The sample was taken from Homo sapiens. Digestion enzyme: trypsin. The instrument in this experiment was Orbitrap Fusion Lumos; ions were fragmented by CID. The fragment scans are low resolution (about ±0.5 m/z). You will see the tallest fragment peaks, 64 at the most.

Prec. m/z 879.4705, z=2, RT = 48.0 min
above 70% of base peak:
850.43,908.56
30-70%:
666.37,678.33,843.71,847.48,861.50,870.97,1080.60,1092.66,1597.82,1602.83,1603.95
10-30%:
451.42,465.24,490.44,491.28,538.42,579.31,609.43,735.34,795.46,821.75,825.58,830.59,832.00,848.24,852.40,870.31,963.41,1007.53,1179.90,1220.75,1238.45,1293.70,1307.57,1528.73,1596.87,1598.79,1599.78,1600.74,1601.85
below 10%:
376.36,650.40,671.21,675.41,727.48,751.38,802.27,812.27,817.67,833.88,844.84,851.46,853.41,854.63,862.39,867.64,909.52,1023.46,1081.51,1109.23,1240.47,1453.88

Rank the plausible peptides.
(tmtpro)-C(cam)NVGDIEGASK(tmtpro) (0.99)

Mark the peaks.
* 451.42 = y1
* 465.24 = b1
* 538.42 = y2
* 579.31 = b2
* 609.43 = y3
* 650.40 = a3
* 666.37 = y4
* 678.33 = b3
* 735.34 = b4
* 795.46 = y5
* 850.43 = b5
* 851.46 = b5 isotope
* 870.31 = parent-18^2+
* 908.56 = y6
* 909.52 = y6 isotope
* 963.41 = b6
* 1023.46 = y7
* 1080.60 = y8
* 1081.51 = y8 isotope
* 1092.66 = b7
* 1179.90 = y9
* 1220.75 = b9
* 1293.70 = y10
* 1307.57 = b10